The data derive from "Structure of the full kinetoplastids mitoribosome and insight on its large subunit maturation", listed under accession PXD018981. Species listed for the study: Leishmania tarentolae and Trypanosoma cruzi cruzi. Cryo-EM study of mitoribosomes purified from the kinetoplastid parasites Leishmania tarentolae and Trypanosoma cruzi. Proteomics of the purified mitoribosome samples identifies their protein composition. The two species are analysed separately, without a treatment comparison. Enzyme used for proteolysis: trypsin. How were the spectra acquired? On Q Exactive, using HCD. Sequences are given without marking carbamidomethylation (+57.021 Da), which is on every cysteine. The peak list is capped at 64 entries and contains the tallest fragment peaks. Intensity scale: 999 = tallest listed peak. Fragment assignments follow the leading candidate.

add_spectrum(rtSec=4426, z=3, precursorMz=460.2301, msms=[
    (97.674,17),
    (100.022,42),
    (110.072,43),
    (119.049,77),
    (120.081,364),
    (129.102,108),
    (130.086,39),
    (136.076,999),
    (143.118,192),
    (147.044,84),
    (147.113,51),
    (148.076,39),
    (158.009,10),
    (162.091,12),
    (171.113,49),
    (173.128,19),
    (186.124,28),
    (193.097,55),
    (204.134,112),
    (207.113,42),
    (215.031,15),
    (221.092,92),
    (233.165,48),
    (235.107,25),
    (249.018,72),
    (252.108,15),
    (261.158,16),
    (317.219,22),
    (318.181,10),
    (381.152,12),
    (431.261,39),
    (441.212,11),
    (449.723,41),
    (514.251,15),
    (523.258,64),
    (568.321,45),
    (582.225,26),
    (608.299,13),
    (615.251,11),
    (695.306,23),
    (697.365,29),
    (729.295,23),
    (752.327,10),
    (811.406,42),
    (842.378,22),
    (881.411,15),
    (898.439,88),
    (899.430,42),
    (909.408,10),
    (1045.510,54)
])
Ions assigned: 136.08 Y immonium, 120.08 F immonium, 143.12 int GI-28, 204.13 y(2), 129.10 y(1)-18, 221.09 b(2), 898.44 y(8), 523.26 y(9)^2+, 193.10 a(2), 1045.51 y(9), 147.11 y(1), 171.11 int GI, 233.17 int IF-28, 568.32 y(5), 110.07 H immonium, 811.41 y(7), 207.11 int FS-28, 449.72 y(8)^2+, 431.26 y(4), 130.09 y(1)-17, 697.37 y(6), 186.12 y(2)-18, 235.11 int FS, 317.22 y(3), 261.16 int IF, 514.25 y(9)-18^2+, 881.41 y(8)-17, 252.11 int HN, 381.15 int NEH, 441.21 y(8)-17^2+, 318.18 int GIF
Top hit: YGIFSNEHNIGK - 99%
Modifications: none
Molecular formula: C62H91N17O19
Theoretical neutral mass: 1377.6677 Da
Error: +0.5 ppm
Intensity explained: 83%
Bonds covered: 10 of 11
Protein match: Uncharacterized protein (LtaPh_1612200, A0A640KCQ4)
Residues: 82-93